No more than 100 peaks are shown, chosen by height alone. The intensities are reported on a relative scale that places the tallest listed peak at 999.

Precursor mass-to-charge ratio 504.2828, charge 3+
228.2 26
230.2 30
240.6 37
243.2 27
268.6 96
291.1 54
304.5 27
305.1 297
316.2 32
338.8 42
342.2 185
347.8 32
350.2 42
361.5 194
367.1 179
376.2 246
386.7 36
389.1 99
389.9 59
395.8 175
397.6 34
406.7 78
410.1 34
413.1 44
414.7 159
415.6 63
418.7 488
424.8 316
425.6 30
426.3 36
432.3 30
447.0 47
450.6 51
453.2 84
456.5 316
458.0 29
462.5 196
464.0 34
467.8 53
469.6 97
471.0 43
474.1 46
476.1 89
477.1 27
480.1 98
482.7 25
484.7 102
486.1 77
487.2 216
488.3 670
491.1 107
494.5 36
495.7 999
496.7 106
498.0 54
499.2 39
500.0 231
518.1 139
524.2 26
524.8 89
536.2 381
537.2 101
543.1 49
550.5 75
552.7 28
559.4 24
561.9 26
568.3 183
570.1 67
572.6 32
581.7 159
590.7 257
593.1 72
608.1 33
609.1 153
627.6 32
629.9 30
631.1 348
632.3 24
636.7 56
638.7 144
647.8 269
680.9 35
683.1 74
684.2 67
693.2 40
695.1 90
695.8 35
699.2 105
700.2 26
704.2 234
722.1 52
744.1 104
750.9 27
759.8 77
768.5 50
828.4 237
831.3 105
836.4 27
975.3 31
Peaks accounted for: y1 +K[+229.1629] 376.2; y2 +C[+57.0215] 536.2; y2²⁺ 268.6; b5 699.2; b6 +E 828.4; b6²⁺ 414.7; b7 +F 975.3; b7²⁺ 488.3; b8²⁺ +C[+57.0215] 568.3; b3-H2O 453.2; y2+i 537.2; b5+i 700.2
Best match: [+229.1629]-AVAVEEFC[+57.0215]K[+229.1629]
How sure: 0.90
Not ruled out: none close
PTMs: a TMT 6/10/11-plex tag on the N-terminus, carbamidomethylation on C8 and a TMT 6/10/11-plex tag on K9
Matched intensity: 21%
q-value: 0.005
Protein match: Palmitoyl-protein thioesterase ABHD10, mitochondrial (Abhd10, Q6PE15)
Order not fixed by the main ion series: A1-E5

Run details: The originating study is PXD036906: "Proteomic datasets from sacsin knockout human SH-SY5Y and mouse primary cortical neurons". Species: Mus musculus. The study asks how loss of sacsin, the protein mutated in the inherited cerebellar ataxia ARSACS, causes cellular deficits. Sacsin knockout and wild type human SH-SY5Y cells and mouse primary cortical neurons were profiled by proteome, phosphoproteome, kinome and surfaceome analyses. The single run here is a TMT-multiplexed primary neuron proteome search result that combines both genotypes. Protein cleavage by trypsin. The spectra were recorded with CID fragmentation. Low-resolution MS/MS; allow 0.5 m/z on fragment masses.